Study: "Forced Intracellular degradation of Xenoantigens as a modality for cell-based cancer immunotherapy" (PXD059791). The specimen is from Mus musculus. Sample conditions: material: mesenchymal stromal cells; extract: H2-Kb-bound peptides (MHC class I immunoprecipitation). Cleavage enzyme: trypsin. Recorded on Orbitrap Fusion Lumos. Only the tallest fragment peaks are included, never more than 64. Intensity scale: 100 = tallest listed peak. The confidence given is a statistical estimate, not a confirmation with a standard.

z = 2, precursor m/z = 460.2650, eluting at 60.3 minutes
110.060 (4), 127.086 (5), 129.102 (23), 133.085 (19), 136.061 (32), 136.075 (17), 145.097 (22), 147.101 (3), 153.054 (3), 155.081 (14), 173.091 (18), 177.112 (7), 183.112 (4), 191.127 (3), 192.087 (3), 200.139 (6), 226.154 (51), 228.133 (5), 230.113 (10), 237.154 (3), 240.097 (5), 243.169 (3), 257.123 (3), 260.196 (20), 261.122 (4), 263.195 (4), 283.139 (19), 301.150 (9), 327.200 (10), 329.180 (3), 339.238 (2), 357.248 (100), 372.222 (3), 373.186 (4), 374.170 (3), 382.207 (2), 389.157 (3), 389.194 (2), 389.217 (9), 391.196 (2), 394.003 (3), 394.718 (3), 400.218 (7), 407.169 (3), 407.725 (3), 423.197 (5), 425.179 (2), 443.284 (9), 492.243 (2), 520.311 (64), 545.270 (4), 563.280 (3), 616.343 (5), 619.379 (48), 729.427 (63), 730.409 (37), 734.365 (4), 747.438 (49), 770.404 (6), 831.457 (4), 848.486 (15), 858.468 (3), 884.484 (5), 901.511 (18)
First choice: TQVYAPLK [0.90]
Molecular formula: C43H70N10O12
Error: -2.2 ppm
Explained intensity: 23%
Bonds covered: 5 of 7
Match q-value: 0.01
From protein: Kinetochore protein NDC80 homolog (Ndc80, Q9D0F1)
Precursor neutral mass: 918.515 Da
Interpreted peaks: 129.102 [y(1)-18], 136.075 [imm. Y], 230.113 [b(2)], 243.169 [y(2)-17], 260.196 [y(2)], 329.180 [b(3)], 339.238 [y(3)-18], 357.248 [y(3)], 492.243 [b(4)], 545.270 [b(5)-18], 563.280 [b(5)]